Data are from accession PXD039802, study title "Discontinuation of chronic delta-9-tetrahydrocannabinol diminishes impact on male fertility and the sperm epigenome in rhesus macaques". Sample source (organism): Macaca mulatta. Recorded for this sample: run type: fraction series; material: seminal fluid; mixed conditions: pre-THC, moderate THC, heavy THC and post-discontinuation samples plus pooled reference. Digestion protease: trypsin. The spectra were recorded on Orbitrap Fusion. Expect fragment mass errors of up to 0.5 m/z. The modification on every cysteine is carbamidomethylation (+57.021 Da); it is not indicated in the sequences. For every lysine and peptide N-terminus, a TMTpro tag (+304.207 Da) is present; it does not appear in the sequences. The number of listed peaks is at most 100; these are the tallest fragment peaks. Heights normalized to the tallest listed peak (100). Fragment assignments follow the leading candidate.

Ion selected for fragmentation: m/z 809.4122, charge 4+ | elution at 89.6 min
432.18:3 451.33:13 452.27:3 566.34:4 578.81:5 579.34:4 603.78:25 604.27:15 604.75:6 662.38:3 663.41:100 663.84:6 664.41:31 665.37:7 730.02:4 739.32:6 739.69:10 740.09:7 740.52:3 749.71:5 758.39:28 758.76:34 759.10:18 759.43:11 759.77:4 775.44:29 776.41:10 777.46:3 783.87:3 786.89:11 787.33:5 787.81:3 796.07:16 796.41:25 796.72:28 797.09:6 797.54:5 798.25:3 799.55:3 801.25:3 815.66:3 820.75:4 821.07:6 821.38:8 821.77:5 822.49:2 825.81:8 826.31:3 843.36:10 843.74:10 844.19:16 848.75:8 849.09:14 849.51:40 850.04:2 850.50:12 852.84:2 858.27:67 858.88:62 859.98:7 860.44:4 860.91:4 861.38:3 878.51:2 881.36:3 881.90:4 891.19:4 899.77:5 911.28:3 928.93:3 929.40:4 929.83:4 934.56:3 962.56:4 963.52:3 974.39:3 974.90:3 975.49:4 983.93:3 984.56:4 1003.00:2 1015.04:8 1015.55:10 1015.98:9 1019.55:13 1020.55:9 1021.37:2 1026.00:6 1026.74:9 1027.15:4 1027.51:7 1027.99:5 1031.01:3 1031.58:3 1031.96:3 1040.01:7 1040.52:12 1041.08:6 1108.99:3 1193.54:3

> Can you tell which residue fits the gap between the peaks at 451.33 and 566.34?
Spacing 115.01 -> aspartate (D), residue mass 115.03.

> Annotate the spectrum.
* 451.33 = y1
* 452.27 = y1+i
* 566.34 = y2
* 603.78 = b7²⁺
* 663.41 = y3
* 739.69 = b15³⁺
* 758.39 = b10²⁺ or b4-NH3
* 775.44 = b4
* 776.41 = b4+i
* 796.41 = b17³⁺
* 849.51 = y4
* 858.27 = b18³⁺
* 860.44 = y11²⁺
* 962.56 = y5
* 963.52 = y5+i
* 1015.04 = y14²⁺
* 1019.55 = y6
* 1020.55 = y6+i

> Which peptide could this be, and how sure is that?
IQNDCRDPPDYWTIHGLWPDK - 0.99